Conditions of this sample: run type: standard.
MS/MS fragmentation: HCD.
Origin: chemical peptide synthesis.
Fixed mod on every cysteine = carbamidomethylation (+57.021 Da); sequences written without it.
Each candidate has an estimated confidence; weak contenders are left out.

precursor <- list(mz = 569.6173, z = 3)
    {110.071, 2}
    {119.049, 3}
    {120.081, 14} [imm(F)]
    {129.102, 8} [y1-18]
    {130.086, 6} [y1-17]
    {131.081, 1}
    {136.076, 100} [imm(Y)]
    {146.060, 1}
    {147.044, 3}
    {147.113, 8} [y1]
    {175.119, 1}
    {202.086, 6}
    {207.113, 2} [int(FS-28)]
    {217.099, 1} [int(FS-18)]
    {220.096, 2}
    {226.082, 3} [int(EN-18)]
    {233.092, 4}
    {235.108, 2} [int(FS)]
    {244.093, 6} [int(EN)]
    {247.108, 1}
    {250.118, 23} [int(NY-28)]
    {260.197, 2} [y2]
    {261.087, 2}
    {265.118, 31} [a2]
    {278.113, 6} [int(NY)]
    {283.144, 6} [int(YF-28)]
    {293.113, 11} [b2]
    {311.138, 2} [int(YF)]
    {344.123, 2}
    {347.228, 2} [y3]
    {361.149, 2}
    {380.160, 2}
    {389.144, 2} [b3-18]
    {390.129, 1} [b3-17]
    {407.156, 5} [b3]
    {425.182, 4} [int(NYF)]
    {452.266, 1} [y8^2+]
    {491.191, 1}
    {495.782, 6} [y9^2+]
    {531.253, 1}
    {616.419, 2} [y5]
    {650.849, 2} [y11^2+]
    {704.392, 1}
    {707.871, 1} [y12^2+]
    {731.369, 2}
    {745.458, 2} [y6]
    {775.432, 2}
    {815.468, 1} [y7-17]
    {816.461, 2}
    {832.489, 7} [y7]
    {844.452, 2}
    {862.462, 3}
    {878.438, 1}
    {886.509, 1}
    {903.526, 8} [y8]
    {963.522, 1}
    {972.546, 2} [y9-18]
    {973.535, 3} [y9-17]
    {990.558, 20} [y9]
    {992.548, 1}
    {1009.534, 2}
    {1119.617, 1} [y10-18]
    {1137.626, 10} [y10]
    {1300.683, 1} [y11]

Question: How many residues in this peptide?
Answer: A total of 14 residues.

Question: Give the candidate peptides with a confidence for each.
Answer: YENYFSASERLSLK - near certain, 99%

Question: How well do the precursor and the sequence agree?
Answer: Against the calculated m/z of 569.6177, the error is -0.6 ppm.

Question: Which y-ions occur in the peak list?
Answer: y1, y2, y3, y5, y6, y7, y8, y9, y10, y11 and y12.

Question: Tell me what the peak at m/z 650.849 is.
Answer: The peak at m/z 650.849 is the ion y11^2+, which here means the last 11 residues (YFSASERLSLK), charge 2+.